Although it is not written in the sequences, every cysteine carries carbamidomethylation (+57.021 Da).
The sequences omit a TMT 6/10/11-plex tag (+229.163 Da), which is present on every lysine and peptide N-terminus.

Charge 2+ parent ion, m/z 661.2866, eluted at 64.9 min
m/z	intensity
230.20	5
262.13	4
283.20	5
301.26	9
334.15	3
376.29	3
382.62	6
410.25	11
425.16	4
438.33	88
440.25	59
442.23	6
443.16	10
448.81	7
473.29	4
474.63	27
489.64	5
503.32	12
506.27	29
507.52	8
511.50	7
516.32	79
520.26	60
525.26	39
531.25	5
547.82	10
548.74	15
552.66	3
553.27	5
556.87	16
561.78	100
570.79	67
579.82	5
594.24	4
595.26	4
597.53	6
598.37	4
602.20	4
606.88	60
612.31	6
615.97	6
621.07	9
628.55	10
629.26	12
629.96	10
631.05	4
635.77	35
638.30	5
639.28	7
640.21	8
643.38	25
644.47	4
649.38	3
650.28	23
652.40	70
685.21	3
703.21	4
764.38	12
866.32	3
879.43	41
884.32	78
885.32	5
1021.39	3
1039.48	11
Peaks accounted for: y(2) (283.20), b(1) (301.26), a(2) (410.25), y(3)-H2O (425.16), b(2) (438.33), b(6)++ (440.25), y(3) (443.16), b(7)++ (520.26), b(8)++ (570.79), b(4) (650.28), precursor-H2O++ (652.40), b(5) (764.38), y(7)-H2O (866.32), b(6) (879.43), y(7) (884.32), y(7) iso1 (885.32), b(7) (1039.48)
Putative IDs: {"AHPDNDCTY": "99%"}
Monoisotopic mass: 1320.5608 Da; Precursor error: -1.6 ppm; Matched intensity: 47%; Bonds covered: 7 of 8; Precursor neutral mass: 1320.559 Da; Specificity: one end was not made by the enzyme; Order taken from the database: P3-D4

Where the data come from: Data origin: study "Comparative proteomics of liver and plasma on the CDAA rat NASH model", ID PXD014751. The sample is from Rattus norvegicus. Recorded for this sample: strain: Han Wistar (RjHan:WI); time: 12 weeks on diet; diet: CDAA and CSAA animals mixed in one TMT plex. Proteolysis: trypsin. Acquired on Orbitrap Fusion Lumos with CID. Fragment masses are of low resolution, good to about 0.5 m/z.